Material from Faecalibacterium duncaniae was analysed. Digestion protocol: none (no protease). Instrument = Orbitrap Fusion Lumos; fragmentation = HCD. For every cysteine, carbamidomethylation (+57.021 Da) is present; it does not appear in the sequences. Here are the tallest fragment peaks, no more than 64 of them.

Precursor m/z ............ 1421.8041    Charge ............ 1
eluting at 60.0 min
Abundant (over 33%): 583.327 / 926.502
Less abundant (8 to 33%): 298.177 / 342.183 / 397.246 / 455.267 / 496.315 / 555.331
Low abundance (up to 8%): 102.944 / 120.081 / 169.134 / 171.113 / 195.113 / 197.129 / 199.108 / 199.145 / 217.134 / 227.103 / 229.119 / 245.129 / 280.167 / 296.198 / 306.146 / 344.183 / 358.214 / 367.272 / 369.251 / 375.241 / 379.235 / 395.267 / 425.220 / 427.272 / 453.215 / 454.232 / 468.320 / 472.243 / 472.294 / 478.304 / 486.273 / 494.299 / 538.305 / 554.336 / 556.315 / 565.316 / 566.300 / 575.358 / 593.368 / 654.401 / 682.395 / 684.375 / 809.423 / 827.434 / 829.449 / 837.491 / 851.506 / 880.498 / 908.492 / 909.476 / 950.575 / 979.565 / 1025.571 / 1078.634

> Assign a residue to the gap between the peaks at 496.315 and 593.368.
Difference 97.053, in line with proline (P) (residue mass 97.053).

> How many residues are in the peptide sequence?
The peptide has 13 residues.

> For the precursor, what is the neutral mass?
1420.797 Da. Working: subtract the proton mass 1.00728 from the m/z, then multiply by 1.

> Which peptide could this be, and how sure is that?
TPVVVPPFLQPEV
P(correct): 99%

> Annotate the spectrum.
y3 +PEV = 344.18 | y4 +Q = 472.24 | y7 +PFL = 829.45 | y8 +P = 926.50 | y9 +V = 1025.57 | b2 +TP = 199.11 | b3 +V = 298.18 | b4 +V = 397.25 | b5 +V = 496.32 | b6 +P = 593.37 | b8 +PF = 837.49 | b9 +L = 950.58 | b10 +Q = 1078.63 | y2-H2O = 229.12 | y4-H2O = 454.23 | y8-H2O = 908.49 | y8-NH3 = 909.48 | b6-H2O = 575.36 | a2 = 171.11 | a4 = 369.25 | a5 = 468.32 | int(PV-CO) = 169.13 | int(PP) = 195.11 | int(PV) = 197.13 | int(VV) = 199.15 | int(PF-CO) = 217.13 | int(PE) = 227.10 | int(PF) = 245.13 | int(PVV) = 296.20 | int(PPF) = 342.18 | int(PFL) = 358.21 | int(PVVV) = 395.27 | int(PPFL) = 455.27 | int(PFLQ) = 486.27 | int(PPFLQ) = 583.33 | F immonium = 120.08